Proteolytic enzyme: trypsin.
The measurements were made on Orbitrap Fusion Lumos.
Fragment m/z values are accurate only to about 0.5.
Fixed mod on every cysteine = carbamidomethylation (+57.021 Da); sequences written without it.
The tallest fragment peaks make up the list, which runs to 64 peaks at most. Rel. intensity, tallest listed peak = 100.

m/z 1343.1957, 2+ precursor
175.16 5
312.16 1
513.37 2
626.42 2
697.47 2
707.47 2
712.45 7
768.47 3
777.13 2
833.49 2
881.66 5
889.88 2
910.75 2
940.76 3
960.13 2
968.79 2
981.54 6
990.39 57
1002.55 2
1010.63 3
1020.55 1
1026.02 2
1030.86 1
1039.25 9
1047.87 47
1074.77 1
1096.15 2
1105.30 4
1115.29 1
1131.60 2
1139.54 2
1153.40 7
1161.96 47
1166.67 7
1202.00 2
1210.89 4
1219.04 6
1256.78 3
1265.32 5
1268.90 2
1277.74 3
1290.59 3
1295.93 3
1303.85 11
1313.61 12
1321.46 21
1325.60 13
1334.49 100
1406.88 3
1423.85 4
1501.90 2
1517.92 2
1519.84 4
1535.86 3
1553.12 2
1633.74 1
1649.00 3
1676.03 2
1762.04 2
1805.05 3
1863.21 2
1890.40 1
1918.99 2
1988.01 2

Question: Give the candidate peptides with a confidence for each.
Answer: FTDIDDVTLIEKEREIAAINSHR
Certainty: 99%
Next best: nothing close

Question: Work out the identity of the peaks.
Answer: 175.16 is y(1), 513.37 is y(4), 626.42 is y(5), 697.47 is y(6), 712.45 is y(12)++, 768.47 is y(7), 881.66 is y(8), 940.76 is y(16)++, 990.39 is y(17)++, 1002.55 is b(9)-H2O, 1010.63 is y(9), 1020.55 is b(9), 1047.87 is y(18)++, 1105.30 is y(19)++, 1161.96 is y(20)++, 1166.67 is y(10), 1277.74 is y(11)-H2O, 1295.93 is y(11), 1334.49 is parent-H2O++, 1406.88 is y(12)-NH3, 1423.85 is y(12), 1519.84 is b(13), 1535.86 is y(13)-NH3, 1649.00 is y(14)-NH3, 1676.03 is b(14), 1805.05 is b(15), 1863.21 is y(16)-NH3

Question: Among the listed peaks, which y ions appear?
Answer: y1, y4, y5, y6, y7, y8, y9, y10, y11, y12, y16, y17, y18, y19 and y20.

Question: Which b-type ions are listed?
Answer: b9, b13, b14 and b15.

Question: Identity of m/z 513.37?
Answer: The ion observed at m/z 513.37 is y(4). It represents the last 4 residues (NSHR), charge 1+.